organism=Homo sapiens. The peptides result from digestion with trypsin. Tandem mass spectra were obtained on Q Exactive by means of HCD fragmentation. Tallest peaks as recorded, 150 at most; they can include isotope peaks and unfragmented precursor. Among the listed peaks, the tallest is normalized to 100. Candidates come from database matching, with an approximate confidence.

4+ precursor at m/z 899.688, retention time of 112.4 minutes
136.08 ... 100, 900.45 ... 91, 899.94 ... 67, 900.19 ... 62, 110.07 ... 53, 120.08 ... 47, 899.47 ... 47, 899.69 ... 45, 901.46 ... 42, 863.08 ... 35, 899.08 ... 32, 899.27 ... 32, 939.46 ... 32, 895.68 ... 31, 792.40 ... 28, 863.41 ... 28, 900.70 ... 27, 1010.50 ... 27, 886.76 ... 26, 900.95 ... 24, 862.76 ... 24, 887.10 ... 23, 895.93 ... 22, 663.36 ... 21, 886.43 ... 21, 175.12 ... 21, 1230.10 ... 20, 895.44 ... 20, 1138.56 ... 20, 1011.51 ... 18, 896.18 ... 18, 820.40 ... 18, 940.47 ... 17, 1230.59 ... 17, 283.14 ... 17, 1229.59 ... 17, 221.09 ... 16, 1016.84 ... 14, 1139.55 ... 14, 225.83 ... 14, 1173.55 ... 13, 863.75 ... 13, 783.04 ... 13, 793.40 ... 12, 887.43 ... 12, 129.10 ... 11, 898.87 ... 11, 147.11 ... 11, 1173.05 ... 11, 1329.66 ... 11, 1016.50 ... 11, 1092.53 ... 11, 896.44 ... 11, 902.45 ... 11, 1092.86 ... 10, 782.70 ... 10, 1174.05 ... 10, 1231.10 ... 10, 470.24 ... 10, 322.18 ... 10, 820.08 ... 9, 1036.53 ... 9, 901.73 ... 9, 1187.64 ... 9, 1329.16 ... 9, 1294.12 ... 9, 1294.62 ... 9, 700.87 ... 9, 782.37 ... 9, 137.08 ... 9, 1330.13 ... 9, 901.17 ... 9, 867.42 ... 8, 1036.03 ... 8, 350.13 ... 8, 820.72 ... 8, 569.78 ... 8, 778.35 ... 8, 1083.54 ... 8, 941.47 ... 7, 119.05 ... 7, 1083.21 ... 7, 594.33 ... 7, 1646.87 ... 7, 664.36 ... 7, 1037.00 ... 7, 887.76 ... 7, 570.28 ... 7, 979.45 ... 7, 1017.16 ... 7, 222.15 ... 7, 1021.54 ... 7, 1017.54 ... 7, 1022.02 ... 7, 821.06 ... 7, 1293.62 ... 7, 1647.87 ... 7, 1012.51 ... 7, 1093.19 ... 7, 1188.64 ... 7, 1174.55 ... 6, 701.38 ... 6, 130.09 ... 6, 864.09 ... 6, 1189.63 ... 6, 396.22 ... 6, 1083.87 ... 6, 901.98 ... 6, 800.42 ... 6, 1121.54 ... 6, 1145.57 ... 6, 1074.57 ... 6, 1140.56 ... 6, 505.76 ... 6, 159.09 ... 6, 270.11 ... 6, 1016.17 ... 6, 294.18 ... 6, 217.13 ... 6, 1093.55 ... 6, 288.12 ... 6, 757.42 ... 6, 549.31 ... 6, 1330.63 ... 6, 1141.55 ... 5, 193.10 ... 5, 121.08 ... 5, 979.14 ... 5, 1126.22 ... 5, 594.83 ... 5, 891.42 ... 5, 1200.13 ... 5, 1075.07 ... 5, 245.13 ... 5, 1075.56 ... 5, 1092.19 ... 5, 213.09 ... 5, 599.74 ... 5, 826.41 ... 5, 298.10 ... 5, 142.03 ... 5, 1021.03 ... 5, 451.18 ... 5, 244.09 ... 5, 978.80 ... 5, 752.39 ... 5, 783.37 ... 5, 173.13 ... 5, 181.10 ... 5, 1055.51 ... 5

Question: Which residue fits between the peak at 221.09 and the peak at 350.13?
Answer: A gap of 129.04 fits glutamate (E), residue mass 129.04.

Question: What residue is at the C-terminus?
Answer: Arginine (R).

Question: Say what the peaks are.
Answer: y1 +R at 175.12, y2 +F at 322.18, y4 +NL at 549.31, y5 +N at 663.36, y6 +E at 792.40, y7 +F at 939.46, y7^2 at 470.24, y8 +A at 1010.50, y8^2 at 505.76, y9 +Q at 1138.56, y9^2 at 569.78, y14 at 1646.87, y18^2 at 1021.03, y26^3 at 1016.17, b2 +YG at 221.09, b3 +E at 350.13, b4 +T at 451.18, b10^2 at 599.74, b13^2 +PFL at 778.35, b21^2 at 1173.05, b21^3 at 782.37, b22^2 +L at 1229.59, b23^2 +Q at 1293.62, b23^3 at 862.76, b24^3 +A at 886.43, b29^3 at 1092.19, y9-17 at 1121.54, a2 at 193.10, prec^4 at 899.69, internal PF-28 at 217.13, internal EN at 244.09, internal PF at 245.13, internal GET-18 at 270.11, internal PGQ at 283.14, internal GET at 288.12, internal C[Carbamidomethyl]H at 298.10, internal PGQL at 396.22, imm(H) at 110.07, imm(F) at 120.08, imm(Y) at 136.08, imm(F)+i at 121.08, imm(Y)+i at 137.08, y9^2+i at 570.28, y5+i at 664.36, b21^3+i at 782.70, b21^3+2i at 783.04, b21^3+3i at 783.37, y6+i at 793.40, b23^3+i at 863.08, b23^3+2i at 863.41, b23^3+3i at 863.75, b24^3+i at 886.76, b24^3+2i at 887.10, b24^3+3i at 887.43, prec^4+i at 899.94, prec^4+2i at 900.19, prec^4+3i at 900.45, y7+i at 940.47, y7+2i at 941.47, y8+i at 1011.51, y8+2i at 1012.51, y26^3+i at 1016.50, y26^3+2i at 1016.84, y18^2+i at 1021.54, b29^3+i at 1092.53, b29^3+2i at 1092.86, b29^3+3i at 1093.19, b21^2+i at 1173.55, b21^2+2i at 1174.05, b21^2+3i at 1174.55, b22^2+i at 1230.10, b22^2+2i at 1230.59, b22^2+3i at 1231.10, b23^2+i at 1294.12, b23^2+2i at 1294.62, y14+i at 1647.87

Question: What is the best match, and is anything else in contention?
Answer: YGETVYC[Carbamidomethyl]HTSPFLGSLHPGQLLQAFENNLFR (99%)

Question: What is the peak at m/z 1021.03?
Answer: That's y18^2 at m/z 1021.03, in other words the last 18 residues (GSLHPGQLLQAFENNLFR), charge 2+.

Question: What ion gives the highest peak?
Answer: The identity of the m/z 136.08 peak is imm(Y): the immonium ion of tyrosine.

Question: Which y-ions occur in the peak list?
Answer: y1, y2, y4, y5, y6, y7, y8, y9, y14, y18 and y26.

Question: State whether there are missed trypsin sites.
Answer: Zero.